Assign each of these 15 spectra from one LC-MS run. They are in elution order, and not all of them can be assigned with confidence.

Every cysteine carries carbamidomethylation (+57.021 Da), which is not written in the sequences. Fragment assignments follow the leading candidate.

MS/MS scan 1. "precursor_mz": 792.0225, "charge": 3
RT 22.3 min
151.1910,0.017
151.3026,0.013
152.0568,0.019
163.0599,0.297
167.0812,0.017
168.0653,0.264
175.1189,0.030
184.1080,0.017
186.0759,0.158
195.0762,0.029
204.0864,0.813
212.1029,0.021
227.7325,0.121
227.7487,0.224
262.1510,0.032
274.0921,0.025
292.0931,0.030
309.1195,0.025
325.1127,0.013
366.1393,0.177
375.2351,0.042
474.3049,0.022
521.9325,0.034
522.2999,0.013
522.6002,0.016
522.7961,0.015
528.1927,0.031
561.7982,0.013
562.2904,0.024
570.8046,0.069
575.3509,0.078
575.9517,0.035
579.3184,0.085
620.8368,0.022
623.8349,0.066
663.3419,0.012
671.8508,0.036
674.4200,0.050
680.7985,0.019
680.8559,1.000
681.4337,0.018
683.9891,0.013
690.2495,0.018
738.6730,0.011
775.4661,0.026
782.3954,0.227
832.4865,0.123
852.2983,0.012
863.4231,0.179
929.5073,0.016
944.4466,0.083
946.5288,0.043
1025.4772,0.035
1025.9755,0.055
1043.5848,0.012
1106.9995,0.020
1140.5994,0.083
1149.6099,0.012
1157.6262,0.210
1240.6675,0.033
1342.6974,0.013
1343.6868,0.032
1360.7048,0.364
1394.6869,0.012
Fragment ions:
175.1189	y1 +R
262.1510	y2 +S
375.2351	y3 +I
474.3049	y4 +V
575.3509	y5 +T
674.4200	y6 +V
775.4661	y7 +T
832.4865	y8 +G
946.5288	y9 +N
1043.5848	y10 +P
522.2999	y10(2+)
212.1029	b2 +NP
929.5073	y9-NH3
195.0762	b2-NH3
309.1195	b3-NH3
184.1080	a2
168.0653	oxonium HexNAc-2H2O
186.0759	oxonium HexNAc-H2O
204.0864	oxonium HexNAc
366.1393	oxonium HexHexNAc
521.9325	Y2(3+)
528.1927	oxonium Hex2HexNAc
575.9517	Y3(3+)
579.3184	Y0(2+)
680.8559	Y1(2+)
683.9891	Y5(3+)
782.3954	Y2(2+)
863.4231	Y3(2+)
944.4466	Y4(2+)
1025.4772	Y5(2+)
1157.6262	Y0
1360.7048	Y1
1025.9755	Y5(2+) iso1
Peptide matches:
1) NPN(+1216.42)GTVTVISR	very likely, 90%
Elemental formula: C94H160N18O52
Backbone bonds with an ion: 10 of 10
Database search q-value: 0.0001
Residues whose order the peaks leave open: none

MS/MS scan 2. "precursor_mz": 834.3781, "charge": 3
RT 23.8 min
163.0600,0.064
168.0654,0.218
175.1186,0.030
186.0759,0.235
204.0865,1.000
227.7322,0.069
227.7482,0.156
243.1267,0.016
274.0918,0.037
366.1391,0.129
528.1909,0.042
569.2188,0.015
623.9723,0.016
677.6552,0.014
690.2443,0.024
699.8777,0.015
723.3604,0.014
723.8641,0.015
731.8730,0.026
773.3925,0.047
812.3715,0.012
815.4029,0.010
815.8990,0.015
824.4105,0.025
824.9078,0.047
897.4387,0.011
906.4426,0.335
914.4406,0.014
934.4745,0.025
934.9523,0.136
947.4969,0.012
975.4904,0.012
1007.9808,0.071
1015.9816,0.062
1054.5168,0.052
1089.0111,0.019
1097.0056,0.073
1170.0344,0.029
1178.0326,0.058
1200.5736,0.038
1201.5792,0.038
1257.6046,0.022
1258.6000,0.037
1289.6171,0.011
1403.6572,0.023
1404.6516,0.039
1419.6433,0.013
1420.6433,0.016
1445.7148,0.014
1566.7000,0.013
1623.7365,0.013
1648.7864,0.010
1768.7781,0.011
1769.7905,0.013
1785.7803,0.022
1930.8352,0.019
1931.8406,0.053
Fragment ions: none
Peptide matches: no confident match

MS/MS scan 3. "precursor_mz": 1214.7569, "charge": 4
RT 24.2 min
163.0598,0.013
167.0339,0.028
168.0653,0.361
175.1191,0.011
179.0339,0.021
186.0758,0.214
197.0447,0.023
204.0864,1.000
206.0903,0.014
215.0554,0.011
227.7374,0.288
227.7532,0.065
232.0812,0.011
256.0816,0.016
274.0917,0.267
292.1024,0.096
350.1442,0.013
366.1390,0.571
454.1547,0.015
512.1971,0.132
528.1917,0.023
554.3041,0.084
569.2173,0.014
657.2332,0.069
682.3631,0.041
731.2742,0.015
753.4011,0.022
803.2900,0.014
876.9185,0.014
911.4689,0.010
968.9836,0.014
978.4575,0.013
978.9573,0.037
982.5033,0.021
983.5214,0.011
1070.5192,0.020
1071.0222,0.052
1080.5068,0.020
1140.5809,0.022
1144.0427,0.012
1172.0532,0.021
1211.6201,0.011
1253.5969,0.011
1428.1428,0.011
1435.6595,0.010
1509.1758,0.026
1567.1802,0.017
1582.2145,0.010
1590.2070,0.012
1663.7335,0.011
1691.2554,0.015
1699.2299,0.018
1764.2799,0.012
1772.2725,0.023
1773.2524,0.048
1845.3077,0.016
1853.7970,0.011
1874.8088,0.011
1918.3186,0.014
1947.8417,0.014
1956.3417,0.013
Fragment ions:
175.1191	y1 +R
554.3041	y5
682.3631	y7 +GA
753.4011	y8 +A
911.4689	y10 +SA
982.5033	y11 +A
1140.5809	y13 +SA
1211.6201	y14 +A
876.9185	y20(2+)
168.0653	oxonium HexNAc-2H2O
186.0758	oxonium HexNAc-H2O
204.0864	oxonium HexNAc
274.0917	oxonium NeuAc-H2O
292.1024	oxonium NeuAc
366.1390	oxonium HexHexNAc
512.1971	oxonium HexHexNAcFuc
528.1917	oxonium Hex2HexNAc
657.2332	oxonium HexHexNAcNeuAc
968.9836	Y0(2+)
1070.5192	Y1(2+)
1172.0532	Y2(2+)
Peptide matches:
1) ALPGGTDN(+2919.04)ASAASAAGAPGPQR	very likely, 90%
Elemental formula: C191H311N35O110
Backbone bonds with an ion: 9 of 21
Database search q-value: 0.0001
Residues whose order the peaks leave open: A1-L2, P3-N8, S10-A11, S13-A14, G16-A17, P18-Q21

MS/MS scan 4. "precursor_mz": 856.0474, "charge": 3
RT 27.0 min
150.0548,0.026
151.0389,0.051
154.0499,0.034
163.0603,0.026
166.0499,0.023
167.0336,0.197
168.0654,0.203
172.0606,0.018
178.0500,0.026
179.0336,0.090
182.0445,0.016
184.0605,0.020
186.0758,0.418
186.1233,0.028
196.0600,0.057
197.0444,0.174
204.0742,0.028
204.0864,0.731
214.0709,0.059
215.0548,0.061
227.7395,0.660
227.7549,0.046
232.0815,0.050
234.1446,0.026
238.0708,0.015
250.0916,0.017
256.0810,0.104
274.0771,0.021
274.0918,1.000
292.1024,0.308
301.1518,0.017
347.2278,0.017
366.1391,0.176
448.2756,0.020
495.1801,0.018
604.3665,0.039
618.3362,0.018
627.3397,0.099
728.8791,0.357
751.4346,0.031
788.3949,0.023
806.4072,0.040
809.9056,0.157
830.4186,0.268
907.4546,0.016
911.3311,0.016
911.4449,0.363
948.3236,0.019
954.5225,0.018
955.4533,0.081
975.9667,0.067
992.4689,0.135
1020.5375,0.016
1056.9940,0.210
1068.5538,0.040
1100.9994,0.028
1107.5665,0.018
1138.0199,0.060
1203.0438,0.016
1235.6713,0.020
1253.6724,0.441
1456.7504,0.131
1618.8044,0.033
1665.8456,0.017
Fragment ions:
234.1446	y2 +SK
347.2278	y3 +L
448.2756	y4 +T
604.3665	y6 +GV
751.4346	y7 +F
1068.5538	y10 +DTT
186.1233	b2 +GK
301.1518	b3 +D
806.4072	b8
907.4546	b9 +T
1020.5375	b10 +L
1107.5665	b11 +S
788.3949	b8-H2O
168.0654	oxonium HexNAc-2H2O
186.0758	oxonium HexNAc-H2O
204.0864	oxonium HexNAc
274.0918	oxonium NeuAc-H2O
292.1024	oxonium NeuAc
366.1391	oxonium HexHexNAc
627.3397	Y0(2+)
728.8791	Y1(2+)
1253.6724	Y0
1456.7504	Y1
Peptide matches:
1) GKDTTFGVTLSK with O-linked sugar of composition HexNAc2Hex2NeuAc2 (+1312.455 Da); the site is not settled	very likely, 90%

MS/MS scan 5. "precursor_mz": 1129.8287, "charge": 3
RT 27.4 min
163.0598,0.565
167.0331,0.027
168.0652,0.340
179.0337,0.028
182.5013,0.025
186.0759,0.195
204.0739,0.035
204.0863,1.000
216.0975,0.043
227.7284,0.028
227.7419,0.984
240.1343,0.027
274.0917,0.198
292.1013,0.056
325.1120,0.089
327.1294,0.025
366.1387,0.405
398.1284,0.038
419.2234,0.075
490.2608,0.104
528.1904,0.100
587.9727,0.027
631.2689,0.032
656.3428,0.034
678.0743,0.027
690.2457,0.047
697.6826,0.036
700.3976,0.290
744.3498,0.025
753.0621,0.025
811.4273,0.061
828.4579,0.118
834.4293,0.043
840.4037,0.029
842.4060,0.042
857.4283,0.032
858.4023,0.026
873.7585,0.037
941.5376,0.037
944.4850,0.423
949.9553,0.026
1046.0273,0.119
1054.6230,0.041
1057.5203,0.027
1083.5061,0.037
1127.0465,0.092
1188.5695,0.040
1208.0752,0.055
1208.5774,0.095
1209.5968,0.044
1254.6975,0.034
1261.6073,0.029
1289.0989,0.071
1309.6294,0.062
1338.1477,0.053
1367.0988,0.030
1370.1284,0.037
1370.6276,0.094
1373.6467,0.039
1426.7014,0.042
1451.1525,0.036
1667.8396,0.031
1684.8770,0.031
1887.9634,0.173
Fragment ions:
419.2234	y4
490.2608	y5 +A
700.3976	y7 +PI
828.4579	y8 +Q
941.5376	y9 +I
1054.6230	y10 +L
1254.6975	y12 +AE
216.0975	b2 +TN
631.2689	b6
744.3498	b7 +L
857.4283	b8 +I
811.4273	y8-NH3
327.1294	b3-NH3
840.4037	b8-NH3
168.0652	oxonium HexNAc-2H2O
186.0759	oxonium HexNAc-H2O
204.0863	oxonium HexNAc
366.1387	oxonium HexHexNAc
528.1904	oxonium Hex2HexNAc
697.6826	Y2(3+)
944.4850	Y1(2+)
1046.0273	Y2(2+)
1127.0465	Y3(2+)
1208.0752	Y4(2+)
1289.0989	Y5(2+)
1684.8770	Y0
1887.9634	Y1
1208.5774	Y4(2+) iso1
Peptide matches:
1) TNQSAELIQPIATNGK with an N-glycan of about 1703 Da, composition not settled	very likely, 90%

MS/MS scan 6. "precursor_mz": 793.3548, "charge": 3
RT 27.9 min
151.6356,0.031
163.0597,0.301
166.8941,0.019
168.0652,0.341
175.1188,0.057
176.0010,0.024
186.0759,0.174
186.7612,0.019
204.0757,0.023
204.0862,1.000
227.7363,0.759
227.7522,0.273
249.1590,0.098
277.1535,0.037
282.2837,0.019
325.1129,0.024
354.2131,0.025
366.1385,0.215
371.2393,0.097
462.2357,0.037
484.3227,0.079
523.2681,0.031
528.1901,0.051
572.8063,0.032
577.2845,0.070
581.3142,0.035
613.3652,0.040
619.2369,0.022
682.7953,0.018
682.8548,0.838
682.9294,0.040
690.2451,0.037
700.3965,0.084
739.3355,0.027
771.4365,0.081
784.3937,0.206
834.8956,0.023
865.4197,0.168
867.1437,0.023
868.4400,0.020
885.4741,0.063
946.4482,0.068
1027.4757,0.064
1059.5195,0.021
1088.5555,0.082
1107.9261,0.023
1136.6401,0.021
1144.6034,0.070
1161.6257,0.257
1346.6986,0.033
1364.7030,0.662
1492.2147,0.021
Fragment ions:
175.1188	y1 +R
371.2393	y3 +PV
484.3227	y4 +L
613.3652	y5 +E
700.3965	y6 +S
771.4365	y7 +A
885.4741	y8 +N
277.1535	b2 +IY
462.2357	b4 +NA
354.2131	y3-NH3
249.1590	a2
168.0652	oxonium HexNAc-2H2O
186.0759	oxonium HexNAc-H2O
204.0862	oxonium HexNAc
366.1385	oxonium HexHexNAc
523.2681	Y2(3+)
528.1901	oxonium Hex2HexNAc
577.2845	Y3(3+)
581.3142	Y0(2+)
682.8548	Y1(2+)
784.3937	Y2(2+)
865.4197	Y3(2+)
946.4482	Y4(2+)
1027.4757	Y5(2+)
1161.6257	Y0
1364.7030	Y1
Peptide matches:
1) IYN(+1216.42)ASELPVR	very likely, 90%
Elemental formula: C98H160N16O51
Backbone bonds with an ion: 7 of 9
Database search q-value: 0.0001
Residues whose order the peaks leave open: I1-Y2, P8-V9

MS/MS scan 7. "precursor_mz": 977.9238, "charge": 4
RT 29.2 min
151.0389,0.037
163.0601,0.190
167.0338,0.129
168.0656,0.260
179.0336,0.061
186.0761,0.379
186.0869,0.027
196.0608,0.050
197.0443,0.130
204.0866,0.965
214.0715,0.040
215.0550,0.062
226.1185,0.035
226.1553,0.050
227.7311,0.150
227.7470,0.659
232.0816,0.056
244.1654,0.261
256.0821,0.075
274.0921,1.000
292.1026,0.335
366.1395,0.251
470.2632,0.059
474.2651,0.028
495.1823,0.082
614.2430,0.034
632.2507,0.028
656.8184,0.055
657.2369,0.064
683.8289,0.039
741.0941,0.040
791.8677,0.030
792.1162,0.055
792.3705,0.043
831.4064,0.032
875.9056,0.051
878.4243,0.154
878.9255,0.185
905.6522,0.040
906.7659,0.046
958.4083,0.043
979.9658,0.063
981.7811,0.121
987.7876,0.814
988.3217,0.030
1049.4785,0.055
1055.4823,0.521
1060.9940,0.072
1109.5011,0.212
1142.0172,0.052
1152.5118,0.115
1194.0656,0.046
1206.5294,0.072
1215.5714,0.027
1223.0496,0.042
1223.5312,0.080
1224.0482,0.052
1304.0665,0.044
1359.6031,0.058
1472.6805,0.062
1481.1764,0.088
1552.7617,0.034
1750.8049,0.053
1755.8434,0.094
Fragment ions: none
Peptide matches: not identified

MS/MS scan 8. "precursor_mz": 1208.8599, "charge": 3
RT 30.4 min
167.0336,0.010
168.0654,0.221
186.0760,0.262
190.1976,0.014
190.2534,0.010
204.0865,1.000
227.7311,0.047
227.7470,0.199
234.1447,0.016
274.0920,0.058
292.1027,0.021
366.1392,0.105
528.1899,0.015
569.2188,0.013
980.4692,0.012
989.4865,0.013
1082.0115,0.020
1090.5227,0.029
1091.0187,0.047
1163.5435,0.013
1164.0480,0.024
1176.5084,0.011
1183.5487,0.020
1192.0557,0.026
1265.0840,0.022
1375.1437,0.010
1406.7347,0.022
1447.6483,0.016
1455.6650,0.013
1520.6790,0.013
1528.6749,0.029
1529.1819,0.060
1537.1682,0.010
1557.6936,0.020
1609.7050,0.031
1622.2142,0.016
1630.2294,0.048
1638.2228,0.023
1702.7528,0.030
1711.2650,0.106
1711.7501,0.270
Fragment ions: none
Peptide matches: not identified

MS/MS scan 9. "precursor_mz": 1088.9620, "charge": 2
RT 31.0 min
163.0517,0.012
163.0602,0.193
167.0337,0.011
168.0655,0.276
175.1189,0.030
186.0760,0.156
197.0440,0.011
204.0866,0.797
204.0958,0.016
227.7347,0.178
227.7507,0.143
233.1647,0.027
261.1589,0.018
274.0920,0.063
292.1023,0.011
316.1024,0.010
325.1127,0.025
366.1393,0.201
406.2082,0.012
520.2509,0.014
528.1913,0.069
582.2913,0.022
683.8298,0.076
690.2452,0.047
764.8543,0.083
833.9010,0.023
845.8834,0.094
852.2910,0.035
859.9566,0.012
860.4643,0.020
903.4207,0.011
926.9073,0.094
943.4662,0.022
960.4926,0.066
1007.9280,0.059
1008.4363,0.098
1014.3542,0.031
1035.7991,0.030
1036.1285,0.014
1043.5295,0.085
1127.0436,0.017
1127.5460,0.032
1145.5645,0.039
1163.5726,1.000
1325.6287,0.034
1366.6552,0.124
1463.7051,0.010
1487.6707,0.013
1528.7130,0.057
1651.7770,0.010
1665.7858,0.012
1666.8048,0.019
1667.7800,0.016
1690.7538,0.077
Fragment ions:
175.1189	y1 +R
261.1589	b2 +FL
406.2082	b3-H2O
520.2509	b4-H2O
233.1647	a2
168.0655	oxonium HexNAc-2H2O
186.0760	oxonium HexNAc-H2O
204.0866	oxonium HexNAc
366.1393	oxonium HexHexNAc
528.1913	oxonium Hex2HexNAc
582.2913	Y1(2+)
683.8298	Y2(2+)
764.8543	Y3(2+)
845.8834	Y4(2+)
926.9073	Y5(2+)
960.4926	Y0
1163.5726	Y1
1366.6552	Y2
1528.7130	Y3
1690.7538	Y4
Peptide matches:
1) FLYNFTR, glycosylated (about 1216 Da of glycan, composition uncertain)	very likely, 90%

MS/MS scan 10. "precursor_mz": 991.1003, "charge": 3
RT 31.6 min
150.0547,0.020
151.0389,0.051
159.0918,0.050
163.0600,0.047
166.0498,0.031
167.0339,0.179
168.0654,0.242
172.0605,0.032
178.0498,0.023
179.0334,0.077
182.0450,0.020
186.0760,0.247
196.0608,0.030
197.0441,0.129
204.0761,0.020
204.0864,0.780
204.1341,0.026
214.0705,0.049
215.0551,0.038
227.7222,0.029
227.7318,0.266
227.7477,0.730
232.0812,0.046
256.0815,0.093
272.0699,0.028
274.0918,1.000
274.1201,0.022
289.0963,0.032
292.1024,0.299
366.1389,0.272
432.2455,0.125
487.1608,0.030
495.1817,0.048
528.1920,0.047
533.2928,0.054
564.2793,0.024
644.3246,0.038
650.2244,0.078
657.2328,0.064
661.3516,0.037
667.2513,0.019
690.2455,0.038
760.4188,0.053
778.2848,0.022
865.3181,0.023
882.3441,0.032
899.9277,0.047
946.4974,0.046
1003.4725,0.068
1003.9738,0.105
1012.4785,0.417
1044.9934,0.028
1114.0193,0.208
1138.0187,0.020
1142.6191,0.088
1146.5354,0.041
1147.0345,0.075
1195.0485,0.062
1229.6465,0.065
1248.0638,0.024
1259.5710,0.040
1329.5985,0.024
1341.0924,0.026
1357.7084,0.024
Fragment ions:
432.2455	y4
533.2928	y5 +T
661.3516	y6 +Q
760.4188	y7 +V
946.4974	y8 +W
1142.6191	y10 +PV
1229.6465	y11 +S
1357.7084	y12 +Q
289.0963	b2 +QC
667.2513	b5 +TNY
882.3441	b7 +QS
159.0918	y3-H2O(2+)
644.3246	y6-NH3
272.0699	b2-NH3
487.1608	b4-NH3
650.2244	b5-NH3
778.2848	b6-NH3
865.3181	b7-NH3
168.0654	oxonium HexNAc-2H2O
186.0760	oxonium HexNAc-H2O
204.0864	oxonium HexNAc
274.0918	oxonium NeuAc-H2O
292.1024	oxonium NeuAc
366.1389	oxonium HexHexNAc
657.2328	oxonium HexHexNAcNeuAc
1012.4785	Y0(2+)
1114.0193	Y1(2+)
Peptide matches:
1) QCTNYQSPVWVQTPSTK plus O-linked sugar of composition HexNAc1Hex1NeuAc2 (+947.323 Da), site not determined	very likely, 90%

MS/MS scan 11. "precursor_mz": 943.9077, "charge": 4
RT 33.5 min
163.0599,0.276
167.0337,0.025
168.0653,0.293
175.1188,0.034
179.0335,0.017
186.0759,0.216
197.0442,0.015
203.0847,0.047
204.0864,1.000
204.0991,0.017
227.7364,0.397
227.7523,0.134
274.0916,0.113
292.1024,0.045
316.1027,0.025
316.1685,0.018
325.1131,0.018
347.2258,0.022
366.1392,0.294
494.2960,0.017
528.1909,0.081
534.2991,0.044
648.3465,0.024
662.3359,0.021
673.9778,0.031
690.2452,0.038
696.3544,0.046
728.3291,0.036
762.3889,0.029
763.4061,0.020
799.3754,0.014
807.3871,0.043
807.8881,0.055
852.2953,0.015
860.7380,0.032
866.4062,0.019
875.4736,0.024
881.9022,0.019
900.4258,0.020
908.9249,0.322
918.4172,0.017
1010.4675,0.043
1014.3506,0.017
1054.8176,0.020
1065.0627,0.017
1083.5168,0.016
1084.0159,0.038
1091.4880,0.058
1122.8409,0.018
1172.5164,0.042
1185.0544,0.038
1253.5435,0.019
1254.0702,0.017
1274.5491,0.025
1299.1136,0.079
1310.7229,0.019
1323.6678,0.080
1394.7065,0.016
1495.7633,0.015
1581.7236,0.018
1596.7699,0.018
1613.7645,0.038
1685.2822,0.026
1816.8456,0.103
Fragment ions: none
Peptide matches: none found

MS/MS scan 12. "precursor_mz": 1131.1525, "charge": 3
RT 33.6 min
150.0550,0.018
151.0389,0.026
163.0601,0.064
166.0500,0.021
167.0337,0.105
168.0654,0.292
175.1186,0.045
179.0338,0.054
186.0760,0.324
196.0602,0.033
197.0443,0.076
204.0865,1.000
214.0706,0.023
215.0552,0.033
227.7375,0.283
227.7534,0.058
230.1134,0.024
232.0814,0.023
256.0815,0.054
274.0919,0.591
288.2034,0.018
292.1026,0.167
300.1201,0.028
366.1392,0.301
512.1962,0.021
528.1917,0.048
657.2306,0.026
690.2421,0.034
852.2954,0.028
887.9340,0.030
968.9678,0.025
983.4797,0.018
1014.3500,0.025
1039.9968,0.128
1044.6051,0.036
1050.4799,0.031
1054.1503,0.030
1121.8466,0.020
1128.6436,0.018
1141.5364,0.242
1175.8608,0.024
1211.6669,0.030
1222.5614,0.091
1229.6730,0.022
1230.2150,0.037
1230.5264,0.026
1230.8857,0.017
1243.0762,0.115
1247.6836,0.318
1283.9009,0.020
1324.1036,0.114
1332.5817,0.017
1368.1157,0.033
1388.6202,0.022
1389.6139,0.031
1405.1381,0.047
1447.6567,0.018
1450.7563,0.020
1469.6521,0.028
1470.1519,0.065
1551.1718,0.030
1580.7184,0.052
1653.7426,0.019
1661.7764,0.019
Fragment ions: none
Peptide matches: none found

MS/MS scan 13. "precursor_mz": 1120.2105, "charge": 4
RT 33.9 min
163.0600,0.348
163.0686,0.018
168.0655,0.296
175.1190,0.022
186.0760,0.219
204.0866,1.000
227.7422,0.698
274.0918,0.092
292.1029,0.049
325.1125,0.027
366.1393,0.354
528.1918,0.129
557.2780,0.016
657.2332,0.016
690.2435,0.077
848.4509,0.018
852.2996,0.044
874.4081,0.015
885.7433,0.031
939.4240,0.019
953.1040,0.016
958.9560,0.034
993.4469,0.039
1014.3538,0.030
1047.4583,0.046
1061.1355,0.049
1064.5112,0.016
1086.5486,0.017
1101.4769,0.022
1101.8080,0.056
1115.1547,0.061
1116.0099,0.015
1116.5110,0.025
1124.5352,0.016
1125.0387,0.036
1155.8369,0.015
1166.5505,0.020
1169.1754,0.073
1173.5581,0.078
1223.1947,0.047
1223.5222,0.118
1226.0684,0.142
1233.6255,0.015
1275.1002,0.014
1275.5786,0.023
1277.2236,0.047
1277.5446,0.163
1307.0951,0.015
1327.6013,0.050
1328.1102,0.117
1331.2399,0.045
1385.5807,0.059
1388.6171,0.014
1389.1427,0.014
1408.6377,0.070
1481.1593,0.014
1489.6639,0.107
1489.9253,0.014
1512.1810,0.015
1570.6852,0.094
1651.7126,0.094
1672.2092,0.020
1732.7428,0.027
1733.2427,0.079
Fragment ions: none
Peptide matches: no reliable match

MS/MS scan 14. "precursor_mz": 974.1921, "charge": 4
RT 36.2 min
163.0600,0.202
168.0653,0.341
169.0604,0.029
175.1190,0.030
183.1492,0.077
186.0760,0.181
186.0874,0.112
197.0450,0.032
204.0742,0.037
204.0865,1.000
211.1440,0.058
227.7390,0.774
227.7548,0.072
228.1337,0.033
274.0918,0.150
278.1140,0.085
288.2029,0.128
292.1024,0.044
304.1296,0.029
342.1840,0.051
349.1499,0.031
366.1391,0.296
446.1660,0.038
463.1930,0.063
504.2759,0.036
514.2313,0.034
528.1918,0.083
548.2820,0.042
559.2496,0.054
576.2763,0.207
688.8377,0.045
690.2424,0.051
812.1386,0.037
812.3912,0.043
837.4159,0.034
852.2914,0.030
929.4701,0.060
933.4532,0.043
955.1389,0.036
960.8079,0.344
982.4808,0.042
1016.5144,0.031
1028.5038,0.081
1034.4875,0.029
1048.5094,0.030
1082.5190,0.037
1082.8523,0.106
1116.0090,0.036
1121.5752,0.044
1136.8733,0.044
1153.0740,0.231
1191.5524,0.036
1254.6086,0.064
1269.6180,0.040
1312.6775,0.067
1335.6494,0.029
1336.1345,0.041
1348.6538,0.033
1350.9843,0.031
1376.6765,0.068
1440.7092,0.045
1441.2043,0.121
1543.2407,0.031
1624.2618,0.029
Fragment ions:
175.1190	y1 +R
288.2029	y2 +L
504.2759	y4 +TD
186.0874	b2 +AN
349.1499	b3 +Y
463.1930	b4 +N
576.2763	b5 +L
1016.5144	b9
169.0604	b2-NH3
446.1660	b4-NH3
559.2496	b5-NH3
548.2820	a5
168.0653	oxonium HexNAc-2H2O
186.0760	oxonium HexNAc-H2O
204.0865	oxonium HexNAc
366.1391	oxonium HexHexNAc
528.1918	oxonium Hex2HexNAc
812.1386	Y3(4+)
960.8079	Y1(3+)
1028.5038	Y2(3+)
1082.5190	Y3(3+)
1440.7092	Y1(2+)
183.1492	int LP-CO
211.1440	int LP
228.1337	int NL
278.1140	int NY
342.1840	int PIM
812.3912	Y3(4+) iso1
1082.8523	Y3(3+) iso1
1441.2043	Y1(2+) iso1
Peptide matches:
1) ANYNLPIMVTDSGKPPM(+15.99)TNITDLR with an N-glycan of about 1216 Da, composition not settled	very likely, 90%

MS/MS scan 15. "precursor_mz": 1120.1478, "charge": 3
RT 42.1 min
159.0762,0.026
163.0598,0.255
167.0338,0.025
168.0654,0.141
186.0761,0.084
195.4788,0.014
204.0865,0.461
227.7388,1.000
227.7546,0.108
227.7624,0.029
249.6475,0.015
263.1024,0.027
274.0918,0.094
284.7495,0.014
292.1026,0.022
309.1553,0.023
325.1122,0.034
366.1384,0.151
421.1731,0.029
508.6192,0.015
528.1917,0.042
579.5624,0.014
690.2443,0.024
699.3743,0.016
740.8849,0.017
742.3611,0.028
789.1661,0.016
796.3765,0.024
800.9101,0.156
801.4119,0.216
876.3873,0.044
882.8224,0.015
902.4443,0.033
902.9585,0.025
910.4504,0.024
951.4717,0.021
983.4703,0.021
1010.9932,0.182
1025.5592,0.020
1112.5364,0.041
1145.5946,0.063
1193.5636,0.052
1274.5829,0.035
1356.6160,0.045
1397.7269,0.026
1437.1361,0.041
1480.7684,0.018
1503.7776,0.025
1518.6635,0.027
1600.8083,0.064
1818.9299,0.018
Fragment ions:
1397.7269	y12
699.3743	y12(2+)
159.0762	b2 +SA
421.1731	b4 +FD
876.3873	b8
168.0654	oxonium HexNAc-2H2O
186.0761	oxonium HexNAc-H2O
204.0865	oxonium HexNAc
366.1384	oxonium HexHexNAc
528.1917	oxonium Hex2HexNAc
1010.9932	Y1(2+)
1112.5364	Y2(2+)
1193.5636	Y3(2+)
1274.5829	Y4(2+)
309.1553	int PPN
Peptide matches:
1) SAFDPPNFPICLLGNR carrying about 1541 Da of N-glycan of unsettled composition	very likely, 90%

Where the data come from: Digestion enzyme: trypsin. For these spectra the fragmentation method was HCD.